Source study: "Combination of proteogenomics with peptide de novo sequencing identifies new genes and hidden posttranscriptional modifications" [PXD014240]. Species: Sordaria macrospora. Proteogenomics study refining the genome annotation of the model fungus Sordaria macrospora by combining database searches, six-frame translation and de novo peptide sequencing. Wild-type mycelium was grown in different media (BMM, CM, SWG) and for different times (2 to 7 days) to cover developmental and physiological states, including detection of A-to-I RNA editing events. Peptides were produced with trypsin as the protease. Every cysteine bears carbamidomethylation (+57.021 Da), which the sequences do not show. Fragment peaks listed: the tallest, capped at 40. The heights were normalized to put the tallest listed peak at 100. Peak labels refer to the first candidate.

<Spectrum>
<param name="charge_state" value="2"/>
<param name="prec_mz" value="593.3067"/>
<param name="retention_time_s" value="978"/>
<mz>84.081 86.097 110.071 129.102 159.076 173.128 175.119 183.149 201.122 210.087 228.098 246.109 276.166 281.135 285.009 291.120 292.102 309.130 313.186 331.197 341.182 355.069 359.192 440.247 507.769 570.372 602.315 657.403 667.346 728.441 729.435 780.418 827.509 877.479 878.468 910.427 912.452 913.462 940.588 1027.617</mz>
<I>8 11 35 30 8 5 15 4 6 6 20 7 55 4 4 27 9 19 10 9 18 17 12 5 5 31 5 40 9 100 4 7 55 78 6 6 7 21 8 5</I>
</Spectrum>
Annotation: 175.119 = y1 +R; 276.166 = y2 +T; 667.346 = y5 +YLD; 780.418 = y6 +I; 877.479 = y7 +P; 507.769 = y8(2+) +H; 309.130 = b3 +GNH; 910.427 = b8; 291.120 = b3-H2O; 292.102 = b3-NH3; 281.135 = a3; 602.315 = int. PIYLD; 86.097 = Imm-L/I; 110.071 = Imm-H
Best match: GNHPIYLDTR
Conf.: 99%
Alternative assignments: -
Monoisotopic mass: 1184.5938 Da
Mass error: +4.2 ppm
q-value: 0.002
From protein: alpha-glucosidase (SMACR_05780, A0A8S8ZEP9)
Protein positions: 439-448
Taxon: Sordaria macrospora
Observed mass: 1184.599 Da
Termini: one end was not made by the enzyme
Order not shown by the fragments: G1-N2, Y6-D8